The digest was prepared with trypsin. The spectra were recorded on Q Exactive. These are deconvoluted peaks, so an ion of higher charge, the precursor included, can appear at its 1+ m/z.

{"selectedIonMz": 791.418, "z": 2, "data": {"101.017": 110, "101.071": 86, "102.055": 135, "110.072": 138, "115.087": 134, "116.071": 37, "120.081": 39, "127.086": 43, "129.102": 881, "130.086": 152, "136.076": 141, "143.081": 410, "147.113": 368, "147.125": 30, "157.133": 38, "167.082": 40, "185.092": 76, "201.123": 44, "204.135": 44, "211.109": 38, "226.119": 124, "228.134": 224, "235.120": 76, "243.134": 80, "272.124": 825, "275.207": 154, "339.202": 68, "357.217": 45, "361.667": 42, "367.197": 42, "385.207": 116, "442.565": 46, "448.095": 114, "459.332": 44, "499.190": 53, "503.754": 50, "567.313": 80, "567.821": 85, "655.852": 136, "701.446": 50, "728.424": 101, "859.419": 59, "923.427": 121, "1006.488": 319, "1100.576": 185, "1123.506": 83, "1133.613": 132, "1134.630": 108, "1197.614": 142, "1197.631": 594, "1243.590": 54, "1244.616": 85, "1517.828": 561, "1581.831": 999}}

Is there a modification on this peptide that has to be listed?
Reportable modification: yes; oxidation on M7.

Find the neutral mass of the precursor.
1580.821 Da = 2 × (m/z − 1.00728).

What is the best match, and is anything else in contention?
AAELPHM(+15.99)DIEALKK, almost certain

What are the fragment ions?
immonium E at 102.06, immonium H at 110.07, a_2 at 115.09, y_1-H2O at 129.10, y_1-NH3 at 130.09, b_2 at 143.08, y_1 at 147.11, b_3 at 272.12, y_2 at 275.21, b_4-H2O at 367.20, b_4 at 385.21, y_4 at 459.33, y_9 at 1100.58, b_10 at 1123.51, y_10 at 1197.63, p at 1581.83

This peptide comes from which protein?
Large ribosomal subunit protein uL1 (rpl10a, Q6PC69), residues 78 to 91.

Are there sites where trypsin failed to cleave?
1, namely after K13.